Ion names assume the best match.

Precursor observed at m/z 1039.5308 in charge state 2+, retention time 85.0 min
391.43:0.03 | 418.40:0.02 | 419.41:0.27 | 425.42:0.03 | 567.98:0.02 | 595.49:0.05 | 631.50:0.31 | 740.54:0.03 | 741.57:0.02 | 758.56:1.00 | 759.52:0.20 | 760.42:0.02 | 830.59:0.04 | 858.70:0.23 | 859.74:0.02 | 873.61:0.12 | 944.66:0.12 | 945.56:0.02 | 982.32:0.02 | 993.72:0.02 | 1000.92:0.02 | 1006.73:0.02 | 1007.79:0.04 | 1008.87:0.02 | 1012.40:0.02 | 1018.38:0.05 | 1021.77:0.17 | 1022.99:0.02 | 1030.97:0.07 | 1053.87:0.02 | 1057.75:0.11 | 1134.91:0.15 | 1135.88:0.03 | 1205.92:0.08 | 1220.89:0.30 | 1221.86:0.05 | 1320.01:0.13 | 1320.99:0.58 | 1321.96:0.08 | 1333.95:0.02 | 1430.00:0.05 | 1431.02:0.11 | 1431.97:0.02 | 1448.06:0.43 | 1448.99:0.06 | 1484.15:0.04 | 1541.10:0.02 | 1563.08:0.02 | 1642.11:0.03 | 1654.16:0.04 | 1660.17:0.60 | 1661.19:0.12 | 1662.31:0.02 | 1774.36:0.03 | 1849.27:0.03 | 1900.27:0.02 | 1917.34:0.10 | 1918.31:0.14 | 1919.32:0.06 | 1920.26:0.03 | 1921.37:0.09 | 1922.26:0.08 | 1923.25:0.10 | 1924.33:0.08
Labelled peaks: y6 at 758.56 | y14 at 1660.17 | b9 at 1320.99 | y12 at 1448.06 | b3 at 631.50 | y10 at 1220.89 | b1 at 419.41 | b5 at 858.70 | b6 at 1021.77 | b7 at 1134.91 | y11 at 1320.01 | y8 at 944.66 | y14 13C at 1661.19 | y7 at 873.61 | y12-17 at 1431.02 | y9 at 1057.75 | b8 at 1205.92 | b9 13C at 1321.96 | p-18^2 at 1030.97 | y12 13C at 1448.99 | y5 at 595.49 | y10 13C at 1221.86 | y12-18 at 1430.00 | b10 at 1484.15 | b12 at 1654.16 | a1 at 391.43 | y14-18 at 1642.11 | y6-18 at 740.54 | b7 13C at 1135.88 | y3 at 425.42 | y12-17 13C at 1431.97 | b5 13C at 859.74 | b11 at 1541.10 | a6 at 993.72 | y8 13C at 945.56 | y13 at 1563.08
ID: [+304.2071]-NPDQVYLADYGLSYR
ID confidence: confident
Other possibilities: none
Mods: a TMTpro tag on the N-terminus
Molecular formula: C88[13C]7H141N21[15N]2O29
Monoisotopic mass: 2077.0441 Da
Precursor error: +1.4 ppm
Matched intensity: 80%
Backbone bonds with an ion: 12 of 14
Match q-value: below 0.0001
Source protein: Serine/threonine-protein kinase VRK2 (VRK2, Q86Y07)
Residues the ladder does not order: S13-R15

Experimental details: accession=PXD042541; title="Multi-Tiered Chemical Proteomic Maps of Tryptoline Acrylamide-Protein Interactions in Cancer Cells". Taxon: Homo sapiens. Human cancer cells treated with alkynylated stereoprobes; labelled proteins enriched and analysed by multiplexed chemoproteomic LC-MS/MS on Orbitrap Fusion/Eclipse. Conditions of this sample: strain: Ramos; material: cells. The proteins had been digested by trypsin. The method of fragmentation was CID. The fragment scans are low resolution (about ±0.5 m/z).